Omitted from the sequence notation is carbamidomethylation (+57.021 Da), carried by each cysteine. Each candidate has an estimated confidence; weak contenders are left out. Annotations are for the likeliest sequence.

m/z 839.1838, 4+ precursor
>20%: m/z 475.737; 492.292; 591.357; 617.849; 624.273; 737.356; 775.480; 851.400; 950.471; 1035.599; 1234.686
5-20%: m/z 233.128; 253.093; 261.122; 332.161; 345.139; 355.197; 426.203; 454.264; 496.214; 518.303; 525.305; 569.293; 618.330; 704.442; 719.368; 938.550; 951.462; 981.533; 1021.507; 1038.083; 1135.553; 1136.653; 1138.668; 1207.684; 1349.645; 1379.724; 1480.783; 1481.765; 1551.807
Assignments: 492.292 (y4), 591.357 (y5), 704.442 (y6), 775.480 (y7), 938.550 (y8), 1035.599 (y9), 518.303 (y9(2+)), 1136.653 (y10), 1207.684 (y11), 1379.724 (y13), 1480.783 (y14), 1551.807 (y15), 253.093 (b2), 496.214 (b5), 624.273 (b6), 737.356 (b7), 851.400 (b8), 426.203 (b8(2+)), 950.471 (b9), 475.737 (b9(2+)), 1021.507 (b10), 1135.553 (b11), 1349.645 (b13), 233.128 (internal PY-28), 261.122 (internal PY), 332.161 (internal PYA), 345.139 (internal ATGD), 355.197 (internal PVTG), 454.264 (internal PVTGV), 525.305 (internal PVTGVA)
Hits: {"DHGSVQINVANVDPVTGVATGDATPYALVGFLR": "confident"}
Formula: C148H233N41O48; Error: +0.3 ppm; Explained intensity: 76%; Bonds covered: 20 of 32; Protein match: 40S ribosomal protein S21 (PTTT1_LOCUS33654, A0A8J9SAC0); Residues: 28-60; Measured neutral mass: 3352.706 Da

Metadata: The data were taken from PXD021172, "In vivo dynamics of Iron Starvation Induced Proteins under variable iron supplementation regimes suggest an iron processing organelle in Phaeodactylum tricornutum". The sample derives from Phaeodactylum tricornutum. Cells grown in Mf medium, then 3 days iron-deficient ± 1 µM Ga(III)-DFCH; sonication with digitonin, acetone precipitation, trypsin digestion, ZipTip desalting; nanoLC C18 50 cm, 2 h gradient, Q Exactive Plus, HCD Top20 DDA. Conditions of this sample: material: cells. For digestion, trypsin was used. Measurements were performed with Q Exactive Plus as the instrument.